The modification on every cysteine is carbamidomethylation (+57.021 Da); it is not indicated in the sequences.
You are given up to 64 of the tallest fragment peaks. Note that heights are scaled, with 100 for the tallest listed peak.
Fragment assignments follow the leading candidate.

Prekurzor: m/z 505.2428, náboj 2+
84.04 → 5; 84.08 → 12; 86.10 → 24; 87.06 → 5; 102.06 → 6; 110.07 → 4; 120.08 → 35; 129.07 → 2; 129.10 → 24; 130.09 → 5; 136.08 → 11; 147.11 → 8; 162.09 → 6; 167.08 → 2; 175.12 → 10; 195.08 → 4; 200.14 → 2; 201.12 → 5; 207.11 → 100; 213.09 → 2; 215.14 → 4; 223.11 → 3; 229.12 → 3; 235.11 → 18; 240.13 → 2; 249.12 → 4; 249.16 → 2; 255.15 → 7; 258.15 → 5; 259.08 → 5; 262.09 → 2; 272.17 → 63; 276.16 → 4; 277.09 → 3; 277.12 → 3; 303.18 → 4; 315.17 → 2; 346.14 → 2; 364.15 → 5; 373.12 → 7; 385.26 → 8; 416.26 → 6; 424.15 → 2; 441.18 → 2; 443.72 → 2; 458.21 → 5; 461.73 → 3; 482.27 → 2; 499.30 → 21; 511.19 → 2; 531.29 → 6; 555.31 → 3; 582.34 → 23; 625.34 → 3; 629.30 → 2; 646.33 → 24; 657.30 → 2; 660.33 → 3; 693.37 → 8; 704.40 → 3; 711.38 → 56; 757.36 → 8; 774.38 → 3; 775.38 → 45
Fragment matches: 84.04 [E-H2O immonium]; 86.10 [L/I immonium]; 87.06 [N immonium]; 102.06 [E immonium]; 120.08 [F immonium]; 175.12 [y1]; 207.11 [a2]; 235.11 [b2]; 249.12 [internal FE-CO]; 255.15 [y2-NH3]; 259.08 [internal EM[Oxidation]-H2O]; 262.09 [internal M[Oxidation]N]; 272.17 [y2]; 277.09 [internal EM[Oxidation]]; 277.12 [internal FE]; 346.14 [b3-H2O]; 364.15 [b3]; 385.26 [y3]; 424.15 [internal FEM[Oxidation]]; 461.73 [y7^2]; 482.27 [y4-NH3]; 499.30 [y4]; 511.19 [b4]; 582.34 [y5-CH4SO]; 646.33 [y5]; 711.38 [y6-CH4SO]; 757.36 [y6-H2O]; 775.38 [y6]
Plausible peptides:
  SFEM[Oxidation]NIPR (99%)
Modified residues: oxidation on M4; Elemental formula: C43H68N12O14S; Calculated monoisotopic mass: 1008.4699 Da; Share of listed intensity explained: 74%; Cleavages seen: 7 of 7; Observed mass: 1008.471 Da

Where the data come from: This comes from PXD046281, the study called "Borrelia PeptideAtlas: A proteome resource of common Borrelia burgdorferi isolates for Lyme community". The sample derives from Borreliella burgdorferi. Recorded for this sample: run type: fraction series; strain: B31-5A4; extract: total proteome, high pH reversed-phase fractionation; fraction: fraction 11.